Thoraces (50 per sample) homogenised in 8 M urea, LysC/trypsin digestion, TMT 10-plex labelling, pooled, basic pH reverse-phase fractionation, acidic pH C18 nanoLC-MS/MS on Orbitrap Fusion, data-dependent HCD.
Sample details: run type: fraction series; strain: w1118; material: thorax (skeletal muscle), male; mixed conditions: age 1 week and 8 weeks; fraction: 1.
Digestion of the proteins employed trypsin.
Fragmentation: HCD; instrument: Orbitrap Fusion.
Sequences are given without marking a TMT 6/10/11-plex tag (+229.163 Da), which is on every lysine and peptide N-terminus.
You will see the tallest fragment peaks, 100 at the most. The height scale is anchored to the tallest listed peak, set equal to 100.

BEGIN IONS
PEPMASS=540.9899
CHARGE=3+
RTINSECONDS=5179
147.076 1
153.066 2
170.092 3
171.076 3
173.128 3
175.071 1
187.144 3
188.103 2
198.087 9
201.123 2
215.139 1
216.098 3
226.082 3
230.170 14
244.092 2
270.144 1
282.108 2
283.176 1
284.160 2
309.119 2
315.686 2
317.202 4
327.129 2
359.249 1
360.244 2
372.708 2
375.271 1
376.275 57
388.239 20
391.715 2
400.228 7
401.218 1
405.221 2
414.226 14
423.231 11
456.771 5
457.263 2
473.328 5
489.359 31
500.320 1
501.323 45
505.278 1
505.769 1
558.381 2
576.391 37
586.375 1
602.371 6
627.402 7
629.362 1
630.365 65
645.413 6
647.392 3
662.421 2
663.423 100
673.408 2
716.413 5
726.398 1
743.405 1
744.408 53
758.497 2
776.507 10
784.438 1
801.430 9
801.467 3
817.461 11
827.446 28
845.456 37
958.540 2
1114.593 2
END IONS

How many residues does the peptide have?
It contains 11 residues.

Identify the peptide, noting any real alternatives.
{"SALENTLSSLK": "99%"}

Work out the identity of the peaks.
147.076 (int. SS-CO); 173.128 (int. LS-CO); 175.071 (int. SS); 187.144 (int. TL-CO); 188.103 (int. NT-CO); 198.087 (int. NT-H2O); 201.123 (int. LS); 215.139 (int. TL); 216.098 (int. NT); 226.082 (int. EN-H2O); 230.170 (tag ion); 244.092 (int. EN); 317.202 (b1); 359.249 (y1-NH3); 360.244 (a2); 376.275 (y1); 388.239 (b2); 473.328 (a3); 489.359 (y2); 501.323 (b3); 558.381 (y3-H2O); 576.391 (y3); 602.371 (a4); 630.365 (b4); 645.413 (y4-H2O); 663.423 (y4); 716.413 (a5); 726.398 (b5-H2O); 744.408 (b5); 758.497 (y5-H2O); 776.507 (y5); 817.461 (a6); 827.446 (b6-H2O); 845.456 (b6); 958.540 (b7); 1114.593 (b9-H2O)

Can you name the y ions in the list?
y1, y2, y3, y4 and y5.

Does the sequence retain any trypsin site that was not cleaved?
Zero missed sites.

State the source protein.
Aldo-keto reductase 1B (Ar1, M9PF61), residues 126 to 136.

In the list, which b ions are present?
b1, b2, b3, b4, b5, b6 and b7.